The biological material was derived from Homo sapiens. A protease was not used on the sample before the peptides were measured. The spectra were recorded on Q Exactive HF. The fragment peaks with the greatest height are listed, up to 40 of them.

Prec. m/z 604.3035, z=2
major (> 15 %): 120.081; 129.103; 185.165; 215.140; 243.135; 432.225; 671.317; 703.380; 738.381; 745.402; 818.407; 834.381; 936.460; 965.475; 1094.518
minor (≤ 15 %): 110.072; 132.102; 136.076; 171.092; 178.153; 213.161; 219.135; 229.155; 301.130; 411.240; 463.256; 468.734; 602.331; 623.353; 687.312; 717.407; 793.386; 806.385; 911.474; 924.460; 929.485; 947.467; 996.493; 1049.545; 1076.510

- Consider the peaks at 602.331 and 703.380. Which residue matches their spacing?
  The gap is 101.049, which matches threonine (T), residue mass 101.048.

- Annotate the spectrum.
  imm H (110.072), imm F (120.081), y1 (132.102), imm Y (136.076), a2 (215.140), b2 (243.135), int HY (301.130), y3 (432.225), y5 (602.331), y6 (703.380), y7 (818.407), y8-H2O (947.467), y8 (965.475), b9 (1076.510), y9 (1094.518)

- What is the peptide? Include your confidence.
  - LEFDTGIHYI | 99%

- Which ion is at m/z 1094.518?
  Assignment for m/z 1094.518: y9, i.e. the last 9 residues (EFDTGIHYI), charge 1+.

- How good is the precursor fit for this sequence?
  By calculation the m/z is 604.3033, which means an error of +0.3 ppm.

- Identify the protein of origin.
  All-trans-retinol 13,14-reductase (RETSAT, Q6NUM9), residues 114 to 123.

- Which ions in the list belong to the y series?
  y1, y3, y5, y6, y7, y8 and y9.